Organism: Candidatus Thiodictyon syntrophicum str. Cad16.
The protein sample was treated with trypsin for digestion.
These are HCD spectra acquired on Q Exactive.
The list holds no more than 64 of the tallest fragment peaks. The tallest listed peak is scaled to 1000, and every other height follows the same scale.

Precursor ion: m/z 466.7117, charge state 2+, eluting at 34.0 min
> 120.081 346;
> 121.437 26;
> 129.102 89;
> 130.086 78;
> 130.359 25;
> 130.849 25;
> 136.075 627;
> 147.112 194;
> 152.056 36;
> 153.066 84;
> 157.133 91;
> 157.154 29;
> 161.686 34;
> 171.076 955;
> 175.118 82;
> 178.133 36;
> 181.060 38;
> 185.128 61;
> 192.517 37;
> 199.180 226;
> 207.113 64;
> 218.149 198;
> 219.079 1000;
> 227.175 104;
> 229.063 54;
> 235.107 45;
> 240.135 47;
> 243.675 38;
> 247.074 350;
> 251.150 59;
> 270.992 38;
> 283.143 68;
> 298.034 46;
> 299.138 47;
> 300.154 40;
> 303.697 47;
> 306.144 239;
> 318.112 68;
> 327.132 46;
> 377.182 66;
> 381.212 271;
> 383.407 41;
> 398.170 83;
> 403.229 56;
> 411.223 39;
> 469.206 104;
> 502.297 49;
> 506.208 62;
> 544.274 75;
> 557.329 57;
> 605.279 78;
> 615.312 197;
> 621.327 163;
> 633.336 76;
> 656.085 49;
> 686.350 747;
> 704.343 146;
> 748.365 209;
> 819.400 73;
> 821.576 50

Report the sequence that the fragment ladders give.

Precursor record: m/z 466.7117 | charge 2+ | neutral mass 931.409 Da.

y series | from C-terminus | start H2O + H+ (19.018):
y1 147.112: +128.094 = K
y2 218.149: +71.037 = A
y3 381.212: +163.063 = Y
y4 544.274: +163.062 = Y
y5 615.312: +71.038 = A
y6 686.350: +71.038 = A
What remains between the final y ion and the whole peptide (MH+)? 246.07 = tentatively D + M, order unknown

b series | from N-terminus | start H+ (1.007):
b2 247.074: +246.067 = tentatively D + M, order unknown
b3 318.112: +71.038 = A

Partial sequence: [246.067]AAYYAK.

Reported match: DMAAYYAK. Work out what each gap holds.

DM weighs 246.067, for the gap of 246.067.
Peptide mass: 931.411 Da (calculated).

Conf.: 99%
Matched peaks:
129.10: y1-18
130.09: y1-17
136.08: imm Y
147.11: y1
207.11: int AY-28
218.15: y2
219.08: a2
229.06: b2-18
235.11: int AY
247.07: b2
299.14: int YY-28
306.14: int AAY
318.11: b3
327.13: int YY
381.21: y3
398.17: int AYY
469.21: int AAYY
544.27: y4
615.31: y5
686.35: y6